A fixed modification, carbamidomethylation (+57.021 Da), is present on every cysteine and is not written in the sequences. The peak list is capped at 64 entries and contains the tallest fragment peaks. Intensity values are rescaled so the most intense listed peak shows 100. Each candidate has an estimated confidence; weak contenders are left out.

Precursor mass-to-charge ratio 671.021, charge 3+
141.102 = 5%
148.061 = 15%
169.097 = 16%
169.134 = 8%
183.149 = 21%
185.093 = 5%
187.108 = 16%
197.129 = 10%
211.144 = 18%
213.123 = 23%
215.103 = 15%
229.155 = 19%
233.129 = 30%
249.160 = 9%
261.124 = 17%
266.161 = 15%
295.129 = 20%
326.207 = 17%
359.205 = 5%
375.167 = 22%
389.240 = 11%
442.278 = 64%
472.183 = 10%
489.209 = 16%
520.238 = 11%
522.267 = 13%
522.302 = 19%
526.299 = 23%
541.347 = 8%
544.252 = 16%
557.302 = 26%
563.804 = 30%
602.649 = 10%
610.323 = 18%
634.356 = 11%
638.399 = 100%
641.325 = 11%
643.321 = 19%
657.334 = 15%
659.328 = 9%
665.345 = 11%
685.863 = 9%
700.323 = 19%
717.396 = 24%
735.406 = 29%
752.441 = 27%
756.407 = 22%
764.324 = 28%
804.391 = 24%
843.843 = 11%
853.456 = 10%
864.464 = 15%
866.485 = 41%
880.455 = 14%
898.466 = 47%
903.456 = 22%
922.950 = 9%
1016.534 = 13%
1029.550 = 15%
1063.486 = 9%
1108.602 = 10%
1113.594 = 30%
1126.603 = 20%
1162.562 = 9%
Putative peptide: KQLTYTYPLVYDHKLE (high)
Modifications: none | Calculated mass: 2010.0462 Da | Intensity explained: 28% | Backbone bonds with an ion: 10 of 15 | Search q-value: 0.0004 | From protein: Deoxyribonuclease-2-alpha (Dnase2, P56542) | Residues: 174-189 | Species: Mus musculus | Precursor neutral mass: 2010.041 Da | Order taken from the database: K1-Y5, K14-L15
Fragment matches:
141.102 = 5% = ?
148.061 = 15% = y1
169.097 = 16% = ?
169.134 = 8% = ?
183.149 = 21% = ?
185.093 = 5% = ?
187.108 = 16% = ?
197.129 = 10% = ?
211.144 = 18% = ?
213.123 = 23% = ?
215.103 = 15% = ?
229.155 = 19% = ?
233.129 = 30% = ?
249.160 = 9% = ?
261.124 = 17% = ?
266.161 = 15% = ?
295.129 = 20% = ?
326.207 = 17% = ?
359.205 = 5% = ?
375.167 = 22% = ?
389.240 = 11% = y3
442.278 = 64% = ?
472.183 = 10% = ?
489.209 = 16% = ?
520.238 = 11% = ?
522.267 = 13% = ?
522.302 = 19% = ?
526.299 = 23% = y4
541.347 = 8% = ?
544.252 = 16% = YDHK internal
557.302 = 26% = y9 2+
563.804 = 30% = ?
602.649 = 10% = ?
610.323 = 18% = ?
634.356 = 11% = b5
638.399 = 100% = ?
641.325 = 11% = y5
643.321 = 19% = ?
657.334 = 15% = ?
659.328 = 9% = ?
665.345 = 11% = prec-NH3 3+
685.863 = 9% = ?
700.323 = 19% = ?
717.396 = 24% = b6-H2O
735.406 = 29% = b6
752.441 = 27% = ?
756.407 = 22% = ?
764.324 = 28% = ?
804.391 = 24% = y6
843.843 = 11% = ?
853.456 = 10% = ?
864.464 = 15% = ?
866.485 = 41% = ?
880.455 = 14% = b7-H2O
898.466 = 47% = b7
903.456 = 22% = y7
922.950 = 9% = ?
1016.534 = 13% = y8
1029.550 = 15% = ?
1063.486 = 9% = ?
1108.602 = 10% = b9
1113.594 = 30% = y9
1126.603 = 20% = ?
1162.562 = 9% = ?

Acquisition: Protease digestion: not performed. Instrument = Q Exactive.